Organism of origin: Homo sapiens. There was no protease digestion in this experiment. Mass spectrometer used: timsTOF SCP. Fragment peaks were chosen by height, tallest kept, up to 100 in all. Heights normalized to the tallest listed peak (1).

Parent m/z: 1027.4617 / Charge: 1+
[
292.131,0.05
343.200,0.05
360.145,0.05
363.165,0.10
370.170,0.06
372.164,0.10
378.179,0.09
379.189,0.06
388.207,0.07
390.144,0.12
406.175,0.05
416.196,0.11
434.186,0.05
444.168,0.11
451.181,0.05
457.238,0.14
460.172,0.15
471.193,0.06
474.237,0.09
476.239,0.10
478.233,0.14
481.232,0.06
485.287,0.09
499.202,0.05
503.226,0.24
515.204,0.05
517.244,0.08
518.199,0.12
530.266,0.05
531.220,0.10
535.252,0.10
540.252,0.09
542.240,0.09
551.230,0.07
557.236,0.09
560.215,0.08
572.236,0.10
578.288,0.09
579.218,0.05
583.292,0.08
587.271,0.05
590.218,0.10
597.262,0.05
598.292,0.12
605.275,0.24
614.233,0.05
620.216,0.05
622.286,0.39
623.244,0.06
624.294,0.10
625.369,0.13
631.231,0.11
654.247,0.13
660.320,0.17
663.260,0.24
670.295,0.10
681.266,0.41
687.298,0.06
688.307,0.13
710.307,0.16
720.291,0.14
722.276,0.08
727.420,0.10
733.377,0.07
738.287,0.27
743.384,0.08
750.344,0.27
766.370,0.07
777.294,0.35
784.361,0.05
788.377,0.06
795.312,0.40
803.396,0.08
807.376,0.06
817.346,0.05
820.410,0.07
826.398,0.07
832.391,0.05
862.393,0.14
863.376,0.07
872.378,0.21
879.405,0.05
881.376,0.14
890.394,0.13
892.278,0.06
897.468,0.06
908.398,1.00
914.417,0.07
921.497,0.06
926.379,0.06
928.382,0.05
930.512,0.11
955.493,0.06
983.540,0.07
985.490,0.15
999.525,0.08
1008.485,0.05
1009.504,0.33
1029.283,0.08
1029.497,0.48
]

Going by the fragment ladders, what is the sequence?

The precursor's neutral mass is 1026.454 Da, given m/z 1027.4617 and charge 1+.

Beginning at water plus a proton (19.018), read the y ions from the C-terminus:
y ion 478.233: +459.215 = an unassigned stretch
y ion 535.252: +57.019 = G
y ion 622.286: +87.034 = S
y ion 750.344: +128.058 = a gap (could be Q, or A + G, in either order)
y ion 807.376: +57.032 = G
Intact peptide (MH+) less the final y ion: 220.09 = a gap (could be G + Y, in either order)

b ladder, starting at 1.007 for a proton, read from the N-terminus:
b ion 406.175: +405.168 = an unassigned stretch
b ion 681.266: +275.091 = a gap (could be M(+15.99) + Q, in either order)
b ion 738.287: +57.021 = G
b ion 795.312: +57.025 = G
b ion 908.398: +113.086 = L/I
What remains between the final b ion and the whole peptide (MH+, less water)? 101.05 = T

Between the cleavages of b 681.266 and y 478.233, by the precursor mass: 131.03 = M

That gives {220.09}G{128.058}SGMGGLT; these steps do not settle the rest. Each L may be isoleucine.

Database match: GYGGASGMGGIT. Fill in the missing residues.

- GY: calculated 220.085, observed 220.09
- GA: calculated 128.059, observed 128.058
Calculated mass 1026.444 Da; observed 1026.454 Da.

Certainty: confident, 99%
Explained peaks:
* 378.179 = a5+
* 406.175 = b5+
* 478.233 = y5+
* 517.244 = y6-H2O+
* 535.252 = y6+
* 622.286 = y7+
* 663.260 = b8-H2O+
* 681.266 = b8+
* 738.287 = b9+
* 750.344 = y9+
* 777.294 = b10-H2O+
* 795.312 = b10+
* 807.376 = y10+
* 890.394 = b11-H2O+
* 908.398 = b11+